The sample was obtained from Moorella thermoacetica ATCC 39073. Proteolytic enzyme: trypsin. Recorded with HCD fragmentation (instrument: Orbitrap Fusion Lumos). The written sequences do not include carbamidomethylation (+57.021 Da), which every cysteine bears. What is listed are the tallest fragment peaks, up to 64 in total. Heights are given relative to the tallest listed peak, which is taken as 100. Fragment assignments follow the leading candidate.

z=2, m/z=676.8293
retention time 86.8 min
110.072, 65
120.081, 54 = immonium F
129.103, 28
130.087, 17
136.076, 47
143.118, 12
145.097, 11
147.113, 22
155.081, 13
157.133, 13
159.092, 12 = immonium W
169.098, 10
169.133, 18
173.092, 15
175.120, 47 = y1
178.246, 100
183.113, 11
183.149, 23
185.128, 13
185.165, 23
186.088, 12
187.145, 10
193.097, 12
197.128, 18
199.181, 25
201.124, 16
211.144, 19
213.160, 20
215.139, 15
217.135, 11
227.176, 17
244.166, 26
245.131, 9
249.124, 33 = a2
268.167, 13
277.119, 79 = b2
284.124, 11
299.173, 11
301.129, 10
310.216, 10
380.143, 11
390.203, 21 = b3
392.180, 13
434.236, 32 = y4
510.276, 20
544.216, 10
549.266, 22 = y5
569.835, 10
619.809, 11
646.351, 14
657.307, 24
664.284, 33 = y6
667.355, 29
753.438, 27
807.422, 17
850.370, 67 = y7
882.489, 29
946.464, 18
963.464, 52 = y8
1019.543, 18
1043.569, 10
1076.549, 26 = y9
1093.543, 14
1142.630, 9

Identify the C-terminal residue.
Arginine [R].

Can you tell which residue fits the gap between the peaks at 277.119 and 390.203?
The match is leucine or isoleucine (L/I): gap 113.084, residue mass 113.084.

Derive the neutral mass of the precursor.
From (m/z − 1.00728) × 2 we get 1351.644 Da.

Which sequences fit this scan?
FEILWDDGTTR
Conf.: 99%

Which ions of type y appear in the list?
y1, y4, y5, y6, y7, y8 and y9.

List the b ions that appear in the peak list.
b2 and b3.

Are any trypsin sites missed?
No.